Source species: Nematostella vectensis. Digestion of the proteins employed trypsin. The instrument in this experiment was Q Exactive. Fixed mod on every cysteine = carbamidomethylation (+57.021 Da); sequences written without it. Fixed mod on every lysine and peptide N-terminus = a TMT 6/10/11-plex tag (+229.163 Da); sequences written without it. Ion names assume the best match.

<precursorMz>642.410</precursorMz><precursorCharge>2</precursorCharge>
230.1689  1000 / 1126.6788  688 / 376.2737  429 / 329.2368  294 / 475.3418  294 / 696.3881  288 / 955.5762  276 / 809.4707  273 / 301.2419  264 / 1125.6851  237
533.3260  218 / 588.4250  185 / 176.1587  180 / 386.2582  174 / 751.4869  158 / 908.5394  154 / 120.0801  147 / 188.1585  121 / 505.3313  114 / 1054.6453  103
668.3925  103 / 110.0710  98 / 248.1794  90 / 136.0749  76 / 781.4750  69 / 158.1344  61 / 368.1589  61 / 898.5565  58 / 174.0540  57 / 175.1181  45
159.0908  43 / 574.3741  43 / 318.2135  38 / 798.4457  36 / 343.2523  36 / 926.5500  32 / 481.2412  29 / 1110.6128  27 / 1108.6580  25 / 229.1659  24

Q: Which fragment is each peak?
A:
- F immonium, 120.0801
- Y immonium, 136.0749
- whole tag, 230.1689
- a1, 301.2419
- b1, 329.2368
- GFY internal, 368.1589
- y1, 376.2737
- b2, 386.2582
- y2, 475.3418
- GFYI internal, 481.2412
- a3, 505.3313
- b3, 533.3260
- y3, 588.4250
- a4, 668.3925
- b4, 696.3881
- y4, 751.4869
- a5, 781.4750
- b5, 809.4707
- y5, 898.5565
- b6, 908.5394
- y6, 955.5762

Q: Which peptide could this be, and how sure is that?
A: VGFYIVK
Assignment confidence: 0.99

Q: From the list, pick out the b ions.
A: b1, b2, b3, b4, b5 and b6.

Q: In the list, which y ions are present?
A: y1, y2, y3, y4, y5 and y6.

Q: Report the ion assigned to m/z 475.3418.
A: The ion observed at m/z 475.3418 is y2. It represents the last 2 residues (VK), charge 1+.

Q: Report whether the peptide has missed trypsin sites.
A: Count: 0.